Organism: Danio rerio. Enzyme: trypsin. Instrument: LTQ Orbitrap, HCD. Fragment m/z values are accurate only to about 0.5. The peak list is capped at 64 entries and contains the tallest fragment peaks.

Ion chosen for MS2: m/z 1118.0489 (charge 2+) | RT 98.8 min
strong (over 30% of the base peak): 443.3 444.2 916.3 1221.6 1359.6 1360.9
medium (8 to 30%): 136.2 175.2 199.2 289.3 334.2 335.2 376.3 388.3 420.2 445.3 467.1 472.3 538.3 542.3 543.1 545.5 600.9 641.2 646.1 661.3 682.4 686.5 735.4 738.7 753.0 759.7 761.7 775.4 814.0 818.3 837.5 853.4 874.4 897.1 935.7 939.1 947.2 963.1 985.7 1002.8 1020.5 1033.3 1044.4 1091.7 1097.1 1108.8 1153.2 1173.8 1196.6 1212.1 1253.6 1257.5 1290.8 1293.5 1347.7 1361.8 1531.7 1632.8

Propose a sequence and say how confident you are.
IGYAPTTGDPIEEFTTVPGNR
Match confidence: 99%

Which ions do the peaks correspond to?
  136.2 imm. Y
  175.2 y1
  334.2 b3
  443.3 y4
  444.2 y4 isotope
  542.3 y5
  874.4 y8-NH3
  916.3 y17^2
  1020.5 y9
  1359.6 y12
  1531.7 y14
  1632.8 y15

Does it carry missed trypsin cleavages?
No missed sites.

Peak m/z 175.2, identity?
The ion observed at m/z 175.2 is y1. It represents the last residue (R), charge 1+.

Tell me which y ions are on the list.
y1, y4, y5, y9, y12, y14, y15 and y17.

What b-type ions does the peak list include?
b3.